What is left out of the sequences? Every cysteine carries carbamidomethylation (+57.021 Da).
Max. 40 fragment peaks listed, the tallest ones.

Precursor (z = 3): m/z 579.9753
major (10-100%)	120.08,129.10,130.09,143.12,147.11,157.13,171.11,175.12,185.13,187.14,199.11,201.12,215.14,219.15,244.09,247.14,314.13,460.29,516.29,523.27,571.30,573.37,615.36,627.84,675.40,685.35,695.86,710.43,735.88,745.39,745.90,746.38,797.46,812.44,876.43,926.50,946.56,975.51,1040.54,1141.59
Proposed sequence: GLPTDITNESHLTAIR (almost certain)
Mods: none | Calculated mass: 1736.9057 Da | Cleavages seen: 12 of 15 | Species: Sparus aurata | Neutral mass: 1736.904 Da | Stretches of unproven order: G1-L2, T13-I15
Peak annotations: 143.12 [a2], 171.11 [b2], 175.12 [y1], 314.13 [int. PTD], 460.29 [y4], 523.27 [y14(3+)], 571.30 [y10(2+)], 573.37 [y5], 627.84 [y11(2+)], 685.35 [y12(2+)], 710.43 [y6], 735.88 [y13(2+)], 797.46 [y7], 926.50 [y8], 1040.54 [y9], 1141.59 [y10]

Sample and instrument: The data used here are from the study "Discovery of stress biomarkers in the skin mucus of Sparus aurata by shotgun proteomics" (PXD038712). Organism of origin: Sparus aurata. Sample conditions: material: skin mucus; treatment: hypoxia. The digest was prepared with trypsin. MS used: Q Exactive.